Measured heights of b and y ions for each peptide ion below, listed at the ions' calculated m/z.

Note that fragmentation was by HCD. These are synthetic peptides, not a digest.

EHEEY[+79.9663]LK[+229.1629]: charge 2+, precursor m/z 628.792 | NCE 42
```text
    mz:267.109 ab:1000 b2
    mz:376.276 ab:860 y1
    mz:396.151 ab:290 b3
    mz:489.360 ab:420 y2
    mz:525.194 ab:40 b4
    mz:564.270 ab:90 y6++
    mz:732.389 ab:210 y3
    mz:768.224 ab:20 b5
    mz:861.432 ab:80 y4
    mz:990.475 ab:50 y5
```

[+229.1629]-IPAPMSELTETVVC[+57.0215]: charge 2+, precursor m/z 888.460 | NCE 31
```text
    mz:179.048 ab:783 y1
    mz:278.117 ab:1000 y2
    mz:343.254 ab:386 b1
    mz:377.185 ab:60 y3
    mz:511.344 ab:482 b3
    mz:739.437 ab:386 b5
    mz:826.469 ab:181 b6
    mz:955.512 ab:662 b7
    mz:1068.596 ab:783 b8
    mz:1169.644 ab:205 b9
    mz:1298.686 ab:132 b10
    mz:1399.734 ab:108 b11
    mz:1498.802 ab:96 b12
```

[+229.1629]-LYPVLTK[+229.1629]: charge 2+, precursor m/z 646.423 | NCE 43
```text
    mz:343.254 ab:1000 b1
    mz:376.276 ab:300 y1
    mz:393.768 ab:10 y5++
    mz:477.323 ab:330 y2
    mz:506.318 ab:430 b2
    mz:590.407 ab:280 y3
    mz:603.370 ab:40 b3
    mz:689.476 ab:70 y4
    mz:702.439 ab:90 b4
    mz:786.529 ab:360 y5
    mz:815.523 ab:40 b5
    mz:916.570 ab:10 b6
    mz:949.592 ab:100 y6
```

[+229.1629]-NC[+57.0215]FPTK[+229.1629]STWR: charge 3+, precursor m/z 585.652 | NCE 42
```text
    mz:175.119 ab:1000 y1
    mz:344.213 ab:540 b1
    mz:361.198 ab:160 y2
    mz:453.772 ab:30 y5++
    mz:462.246 ab:100 y3
    mz:504.244 ab:930 b2
    mz:549.278 ab:140 y4
    mz:552.822 ab:240 y7++
    mz:603.839 ab:170 b6++
    mz:626.356 ab:110 y8++
    mz:647.355 ab:170 b7++
    mz:651.312 ab:410 b3
    mz:697.879 ab:100 b8++
    mz:706.371 ab:100 y9++
    mz:748.365 ab:40 b4
    mz:849.413 ab:70 b5
    mz:906.536 ab:30 y5
    mz:1007.584 ab:30 y6
    mz:1104.636 ab:180 y7
    mz:1251.705 ab:40 y8
    mz:1411.735 ab:20 y9
```